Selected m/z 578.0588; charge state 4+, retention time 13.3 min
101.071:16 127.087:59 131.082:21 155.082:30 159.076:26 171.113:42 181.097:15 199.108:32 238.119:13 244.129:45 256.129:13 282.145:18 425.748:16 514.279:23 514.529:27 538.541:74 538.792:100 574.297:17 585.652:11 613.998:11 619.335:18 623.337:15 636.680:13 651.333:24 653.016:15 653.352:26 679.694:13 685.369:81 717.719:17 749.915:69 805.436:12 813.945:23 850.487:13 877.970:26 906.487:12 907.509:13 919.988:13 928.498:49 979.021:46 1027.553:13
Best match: TGPPTTQQPRPSGPGPAGRPKPQ [confident]
Chemical formula: C99H161N33O31
Mass error: +1.1 ppm
Explained intensity: 90%
Bond coverage: 11 of 22
Taxon: Homo sapiens
Peak labels: 101.071: immonium Q, 127.087: internal-GP-CO, 131.082: a2, 155.082: internal-GP, 159.076: b2, 171.113: internal-PT-CO, 181.097: internal-PT-H2O, 199.108: internal-PT, 238.119: b3-H2O, 244.129: y2, 256.129: b3, 425.748: y8^2, 514.279: y20^4, 514.529: y20^4 iso1, 538.541: y21^4, 538.792: y21^4 iso1, 585.652: y17^3, 619.335: y18^3, 623.337: y13^2, 653.016: y19^3, 653.352: y19^3 iso1, 685.369: y20^3, 717.719: y21^3, 749.915: y15^2, 805.436: y16-NH3^2, 813.945: y16^2, 850.487: y8, 877.970: y17^2, 907.509: y9, 919.988: y18-NH3^2, 928.498: y18^2, 979.021: y19^2, 1027.553: y20^2

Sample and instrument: Source species: Homo sapiens. Recorded for this sample: run type: fraction series; material: post-mortem brain tissue; clinical group: dementia; fraction: ERLIC fraction 05. Note that fragmentation was by HCD.